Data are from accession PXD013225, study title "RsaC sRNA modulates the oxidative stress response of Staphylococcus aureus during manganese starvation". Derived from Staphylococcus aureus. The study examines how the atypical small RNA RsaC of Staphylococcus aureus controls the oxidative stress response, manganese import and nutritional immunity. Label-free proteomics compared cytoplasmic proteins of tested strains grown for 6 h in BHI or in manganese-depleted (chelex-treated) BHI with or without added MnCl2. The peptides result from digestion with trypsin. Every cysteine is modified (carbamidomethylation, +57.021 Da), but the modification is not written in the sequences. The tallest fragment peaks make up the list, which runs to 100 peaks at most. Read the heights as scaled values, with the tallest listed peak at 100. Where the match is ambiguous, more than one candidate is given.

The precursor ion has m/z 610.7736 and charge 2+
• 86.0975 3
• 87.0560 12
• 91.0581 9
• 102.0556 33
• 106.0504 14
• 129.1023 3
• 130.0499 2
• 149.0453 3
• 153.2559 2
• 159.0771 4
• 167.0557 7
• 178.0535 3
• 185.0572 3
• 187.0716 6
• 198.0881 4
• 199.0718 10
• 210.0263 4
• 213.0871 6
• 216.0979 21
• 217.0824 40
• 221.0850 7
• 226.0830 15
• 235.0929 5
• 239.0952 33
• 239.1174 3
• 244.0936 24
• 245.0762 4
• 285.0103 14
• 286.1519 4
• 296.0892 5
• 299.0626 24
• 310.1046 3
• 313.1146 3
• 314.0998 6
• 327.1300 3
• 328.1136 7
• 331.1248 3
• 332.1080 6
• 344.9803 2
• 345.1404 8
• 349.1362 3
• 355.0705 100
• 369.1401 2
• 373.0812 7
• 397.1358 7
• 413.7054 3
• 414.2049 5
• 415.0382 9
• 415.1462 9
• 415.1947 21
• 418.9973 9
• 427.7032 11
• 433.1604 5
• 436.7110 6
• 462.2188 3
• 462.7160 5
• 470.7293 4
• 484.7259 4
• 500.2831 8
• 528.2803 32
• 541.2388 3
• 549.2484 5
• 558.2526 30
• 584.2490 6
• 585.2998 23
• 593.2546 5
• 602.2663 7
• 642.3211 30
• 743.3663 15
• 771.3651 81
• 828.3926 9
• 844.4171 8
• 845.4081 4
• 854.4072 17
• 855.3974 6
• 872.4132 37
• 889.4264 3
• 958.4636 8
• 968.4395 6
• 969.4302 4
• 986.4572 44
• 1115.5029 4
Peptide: REELGGETNES
Estimated probability: 0.99
Close rivals: none in contention
Mods: none | Formula: C47H77N15O23 | Bonds covered: 9 of 10 | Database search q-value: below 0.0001 | From protein: Large ribosomal subunit protein uL16 (rplP, Q99S28) | Species: Staphylococcus aureus | Neutral mass: 1219.533 Da | Residues the ladder does not order: R1-E2
Fragment assignments: {"86.0975": "immonium L/I", "87.0560": "immonium N", "102.0556": "immonium E", "106.0504": "y_1+", "159.0771": "internal GE-CO", "187.0716": "internal GE", "198.0881": "internal TN-H2O", "216.0979": "internal TN", "217.0824": "y_2-H2O+", "226.0830": "internal NE-H2O", "235.0929": "y_2+", "244.0936": "internal NE", "286.1519": "b_2+", "327.1300": "internal ETN-H2O", "331.1248": "y_3-H2O+", "332.1080": "y_3-NH3+", "345.1404": "internal ETN", "349.1362": "y_3+", "415.1947": "b_3+", "427.7032": "b_8-H2O++", "433.1604": "y_4-NH3+", "436.7110": "b_8++", "484.7259": "b_9-H2O++", "500.2831": "a_4+", "528.2803": "b_4+", "549.2484": "b_10-H2O++", "558.2526": "b_10++", "585.2998": "b_5+", "602.2663": "prec-NH3++", "642.3211": "b_6+", "743.3663": "a_7+", "771.3651": "b_7+", "844.4171": "a_8+", "854.4072": "b_8-H2O+", "872.4132": "b_8+", "958.4636": "a_9+", "968.4395": "b_9-H2O+", "969.4302": "b_9-NH3+", "986.4572": "b_9+", "1115.5029": "b_10+"}